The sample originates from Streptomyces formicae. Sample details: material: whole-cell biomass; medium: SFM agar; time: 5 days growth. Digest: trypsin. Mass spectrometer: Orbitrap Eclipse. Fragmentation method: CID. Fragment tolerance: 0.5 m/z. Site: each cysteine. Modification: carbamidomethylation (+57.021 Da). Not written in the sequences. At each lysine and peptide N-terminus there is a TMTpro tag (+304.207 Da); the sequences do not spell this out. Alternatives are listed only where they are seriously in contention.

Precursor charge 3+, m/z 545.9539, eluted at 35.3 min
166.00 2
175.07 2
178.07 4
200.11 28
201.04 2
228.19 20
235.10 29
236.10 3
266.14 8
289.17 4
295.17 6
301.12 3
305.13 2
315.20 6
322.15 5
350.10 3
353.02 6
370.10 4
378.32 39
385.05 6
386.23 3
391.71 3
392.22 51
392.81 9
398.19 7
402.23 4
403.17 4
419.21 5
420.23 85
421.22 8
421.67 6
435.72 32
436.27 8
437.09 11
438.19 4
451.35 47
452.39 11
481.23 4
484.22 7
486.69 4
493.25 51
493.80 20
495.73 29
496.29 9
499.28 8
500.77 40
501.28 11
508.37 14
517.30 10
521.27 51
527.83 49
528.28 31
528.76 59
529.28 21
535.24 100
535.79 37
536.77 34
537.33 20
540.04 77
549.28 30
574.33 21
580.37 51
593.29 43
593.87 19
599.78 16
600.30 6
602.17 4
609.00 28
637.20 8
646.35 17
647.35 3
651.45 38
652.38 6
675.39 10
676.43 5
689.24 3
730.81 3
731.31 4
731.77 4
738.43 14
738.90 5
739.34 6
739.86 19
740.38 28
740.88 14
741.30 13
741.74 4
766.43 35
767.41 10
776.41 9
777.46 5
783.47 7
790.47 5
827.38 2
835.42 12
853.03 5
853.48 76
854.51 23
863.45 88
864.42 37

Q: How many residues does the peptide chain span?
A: A total of 9 residues.

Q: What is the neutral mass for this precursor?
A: By the relation M = (m/z − 1.00728) × 3, M is 1634.840 Da.

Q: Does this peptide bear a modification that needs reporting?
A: No, nothing to report.

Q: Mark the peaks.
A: 392.22 -> a1 or b4(2+); 420.23 -> b1; 421.22 -> b1+i; 435.72 -> b5(2+); 451.35 -> y1; 452.39 -> y1+i; 493.25 -> b6(2+); 495.73 -> y6(2+); 521.27 -> a2; 528.76 -> b7(2+); 540.04 -> prec-18(3+); 549.28 -> b2; 580.37 -> y2; 593.29 -> b8(2+); 609.00 -> y8(2+); 646.35 -> b3; 647.35 -> b3+i; 651.45 -> y3; 652.38 -> y3+i; 766.43 -> y4; 767.41 -> y4+i; 783.47 -> b4; 835.42 -> y5-18; 853.48 -> y5; 854.51 -> y5+i

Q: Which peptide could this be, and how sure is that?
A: {"DEPHSDAEK": "almost certain, 99%"}

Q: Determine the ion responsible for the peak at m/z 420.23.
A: m/z 420.23: b1, the first residue (D), charge 1+.

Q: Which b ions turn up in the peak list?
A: b1, b2, b3, b4, b5, b6, b7 and b8.

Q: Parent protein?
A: Pup ligase PafA-like protein (KY5_1449c, A0A291Q4P5), residues 229 to 237.

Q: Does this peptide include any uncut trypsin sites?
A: It has none.